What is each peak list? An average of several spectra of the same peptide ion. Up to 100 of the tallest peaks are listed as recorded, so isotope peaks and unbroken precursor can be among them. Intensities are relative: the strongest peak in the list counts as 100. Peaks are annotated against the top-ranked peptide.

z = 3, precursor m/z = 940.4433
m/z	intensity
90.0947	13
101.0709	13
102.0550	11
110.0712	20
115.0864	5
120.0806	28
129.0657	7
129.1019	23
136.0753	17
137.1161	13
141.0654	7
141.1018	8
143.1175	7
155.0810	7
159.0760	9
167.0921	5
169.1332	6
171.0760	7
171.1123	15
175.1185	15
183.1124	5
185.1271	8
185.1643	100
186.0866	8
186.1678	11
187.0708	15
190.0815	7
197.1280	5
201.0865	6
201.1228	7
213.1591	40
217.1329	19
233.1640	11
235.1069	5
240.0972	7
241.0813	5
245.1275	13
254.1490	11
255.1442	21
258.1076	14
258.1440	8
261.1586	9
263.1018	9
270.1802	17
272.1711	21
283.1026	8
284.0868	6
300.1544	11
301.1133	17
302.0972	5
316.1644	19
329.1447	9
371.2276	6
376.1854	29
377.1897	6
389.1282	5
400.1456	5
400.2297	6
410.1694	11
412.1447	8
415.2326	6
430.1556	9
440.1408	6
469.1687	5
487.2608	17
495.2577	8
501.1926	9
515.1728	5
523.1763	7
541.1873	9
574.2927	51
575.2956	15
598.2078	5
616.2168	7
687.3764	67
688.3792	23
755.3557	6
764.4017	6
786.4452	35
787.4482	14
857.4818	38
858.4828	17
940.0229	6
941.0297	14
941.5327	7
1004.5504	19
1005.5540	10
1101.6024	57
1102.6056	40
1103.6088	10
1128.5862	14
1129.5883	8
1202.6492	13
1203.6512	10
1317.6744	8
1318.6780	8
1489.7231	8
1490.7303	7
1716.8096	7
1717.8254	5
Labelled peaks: y1 = 175.1185 | y2 = 272.1711 | y3 = 400.2297 | y4 = 487.2608 | y5 = 574.2927 | y6 = 687.3764 | y7 = 786.4452 | y8 = 857.4818 | y9 = 1004.5504 | y10 = 1101.6024 | y11 = 1202.6492 | y12 = 1317.6744 | y14 = 1489.7231 | y2-NH3 = 255.1442 | int. GEN-H2O = 283.1026 | int. LGE = 300.1544 | int. GEN = 301.1133 | int. PFA = 316.1644 | int. QEA = 329.1447 | int. AVLS = 371.2276 | int. GDDT = 389.1282 | int. PFAV = 415.2326 | Q immonium = 101.0709 | E immonium = 102.0550 | F immonium = 120.0806 | y5 iso1 = 575.2956 | y6 iso1 = 688.3792 | y7 iso1 = 787.4482 | y8 iso1 = 858.4828 | y9 iso1 = 1005.5540 | y10 iso1 = 1102.6056 | y10 iso2 = 1103.6088 | y11 iso1 = 1203.6512 | y12 iso1 = 1318.6780 | y14 iso1 = 1490.7303
Likeliest peptide: (+58.01)-VLGENGQEAVGSMGDDTPFAVLSSQPR (confidence 99%)
Molecular formula: C118H187N33O45S; Theoretical neutral mass: 2818.3080 Da; Explained intensity: 48%; Bond coverage: 13 of 26; Protein: Glutamate synthase [NADPH] large chain (gltB, P09831); Residues: 474-500

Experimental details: Species of origin: Escherichia coli. For these spectra the fragmentation method was HCD.